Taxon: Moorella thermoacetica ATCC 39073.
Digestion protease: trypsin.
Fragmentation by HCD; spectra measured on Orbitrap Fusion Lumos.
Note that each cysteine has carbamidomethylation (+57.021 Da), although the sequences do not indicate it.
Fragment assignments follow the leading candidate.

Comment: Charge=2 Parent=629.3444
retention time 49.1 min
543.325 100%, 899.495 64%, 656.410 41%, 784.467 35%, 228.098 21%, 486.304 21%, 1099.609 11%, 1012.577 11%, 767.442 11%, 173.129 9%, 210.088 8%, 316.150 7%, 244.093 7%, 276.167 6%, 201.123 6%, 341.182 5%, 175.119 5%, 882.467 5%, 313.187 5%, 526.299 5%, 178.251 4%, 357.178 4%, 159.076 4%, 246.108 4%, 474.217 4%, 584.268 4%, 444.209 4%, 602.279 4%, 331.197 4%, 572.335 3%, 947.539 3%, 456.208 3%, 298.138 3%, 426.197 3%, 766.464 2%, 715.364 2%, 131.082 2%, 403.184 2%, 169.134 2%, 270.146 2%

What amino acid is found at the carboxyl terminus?
Arginine, i.e. R.

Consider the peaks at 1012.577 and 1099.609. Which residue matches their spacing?
Measured gap 87.032 versus residue mass 87.032: a match to serine (S).

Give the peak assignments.
y1: 175.12
y2: 276.17
y4: 486.30
y5: 543.33
y6: 656.41
y7: 784.47
y8: 899.50
y9: 1012.58
y10: 1099.61
b2: 159.08
b3: 246.11
b5: 474.22
b6: 602.28
b7: 715.36
y5-NH3: 526.30
y7-H2O: 766.46
y7-NH3: 767.44
y8-NH3: 882.47
b3-H2O: 228.10
b4-H2O: 341.18
b5-H2O: 456.21
b6-H2O: 584.27
a2: 131.08
internal SL-CO: 173.13
internal SL: 201.12
internal DQ: 244.09
internal SLD-H2O: 298.14
internal SLD: 316.15
internal LDQ: 357.18
internal SSLD: 403.18
internal SLDQ: 444.21

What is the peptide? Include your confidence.
ASSLDQIGPITR [99%]

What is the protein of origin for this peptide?
Glutamyl-tRNA(Gln) amidotransferase subunit A (gatA, Q2RGY4), residues 207 to 218; it is shared, with other genes numbering 1.